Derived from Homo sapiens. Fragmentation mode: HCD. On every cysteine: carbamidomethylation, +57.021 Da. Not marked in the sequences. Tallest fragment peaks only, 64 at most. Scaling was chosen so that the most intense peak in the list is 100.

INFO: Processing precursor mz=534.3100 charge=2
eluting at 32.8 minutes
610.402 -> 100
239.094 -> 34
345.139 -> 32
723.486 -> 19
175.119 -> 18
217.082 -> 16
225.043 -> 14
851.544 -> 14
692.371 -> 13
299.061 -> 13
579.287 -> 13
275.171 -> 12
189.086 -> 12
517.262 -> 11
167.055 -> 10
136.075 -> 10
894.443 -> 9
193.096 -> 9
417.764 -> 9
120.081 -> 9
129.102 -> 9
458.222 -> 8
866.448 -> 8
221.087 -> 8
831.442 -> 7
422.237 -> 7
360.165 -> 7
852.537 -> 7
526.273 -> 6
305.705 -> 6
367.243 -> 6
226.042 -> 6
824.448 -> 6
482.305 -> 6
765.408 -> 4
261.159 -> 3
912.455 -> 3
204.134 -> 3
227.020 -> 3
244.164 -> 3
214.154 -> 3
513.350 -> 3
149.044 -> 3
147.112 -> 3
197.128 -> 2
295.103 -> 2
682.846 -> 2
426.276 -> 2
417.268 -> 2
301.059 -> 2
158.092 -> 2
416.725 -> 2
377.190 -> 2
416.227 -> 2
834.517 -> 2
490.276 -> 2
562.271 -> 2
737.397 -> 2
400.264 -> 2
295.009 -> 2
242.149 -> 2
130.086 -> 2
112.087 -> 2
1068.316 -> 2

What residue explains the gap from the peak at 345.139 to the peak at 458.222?
It works out to 113.083, which fits leucine or isoleucine (L/I) (residue mass 113.084).

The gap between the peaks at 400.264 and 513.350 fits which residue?
That is a gap of 113.086, so it matches leucine or isoleucine (L/I) (residue mass 113.084).

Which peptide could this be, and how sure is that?
* SEQLPLRPK	90%

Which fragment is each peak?
610.402 → y5
345.139 → b3
723.486 → y6
217.082 → b2
851.544 → y7
189.086 → a2
417.764 → y7-17^2
129.102 → y1-18
458.222 → b4
305.705 → y5^2
367.243 → internal PLR
244.164 → y2
214.154 → internal QL-28
513.350 → y4
147.112 → y1
426.276 → y7^2
834.517 → y7-17
400.264 → y3
242.149 → internal QL
130.086 → y1-17
112.087 → immonium R-17

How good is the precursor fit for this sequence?
The deviation from the calculated m/z of 534.3140 is -7.5 ppm.

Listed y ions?
y1, y2, y3, y4, y5, y6 and y7.

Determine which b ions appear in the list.
b2, b3 and b4.